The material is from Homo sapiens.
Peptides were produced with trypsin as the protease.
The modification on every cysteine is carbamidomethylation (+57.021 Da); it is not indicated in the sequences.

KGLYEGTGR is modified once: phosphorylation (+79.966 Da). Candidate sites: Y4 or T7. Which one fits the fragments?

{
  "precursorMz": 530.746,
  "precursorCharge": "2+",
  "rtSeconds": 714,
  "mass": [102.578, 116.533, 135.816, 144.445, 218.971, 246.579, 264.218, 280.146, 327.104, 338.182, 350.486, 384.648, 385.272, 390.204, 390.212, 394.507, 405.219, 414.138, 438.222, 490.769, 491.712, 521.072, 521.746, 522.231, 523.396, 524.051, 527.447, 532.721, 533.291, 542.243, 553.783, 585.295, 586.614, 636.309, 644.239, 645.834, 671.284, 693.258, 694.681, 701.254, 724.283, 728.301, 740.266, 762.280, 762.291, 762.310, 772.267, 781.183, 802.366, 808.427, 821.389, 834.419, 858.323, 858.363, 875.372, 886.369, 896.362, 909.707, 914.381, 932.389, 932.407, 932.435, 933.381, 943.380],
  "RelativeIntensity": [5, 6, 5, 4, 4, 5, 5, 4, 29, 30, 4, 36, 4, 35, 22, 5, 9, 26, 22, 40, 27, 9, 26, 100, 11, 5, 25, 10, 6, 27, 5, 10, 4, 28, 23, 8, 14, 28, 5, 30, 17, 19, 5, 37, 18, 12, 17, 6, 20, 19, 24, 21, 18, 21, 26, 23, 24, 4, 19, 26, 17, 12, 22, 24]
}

It is Y4, and not T7, that fits y4+ at 390.212, b4+ at 542.243 and b6+ at 728.301. The site is Y4, and the peptide is written KGLY(ph)EGTGR.

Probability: 99%
Marked peaks:
ion	m/z
y4+	390.212
y6+	762.280
y7+	875.372
y8+	932.389
b4+	542.243
b5+	671.284
b6+	728.301
b8+	886.369
y8-H2O+	914.381
parent-H2O++	521.746
parent-NH3++	522.231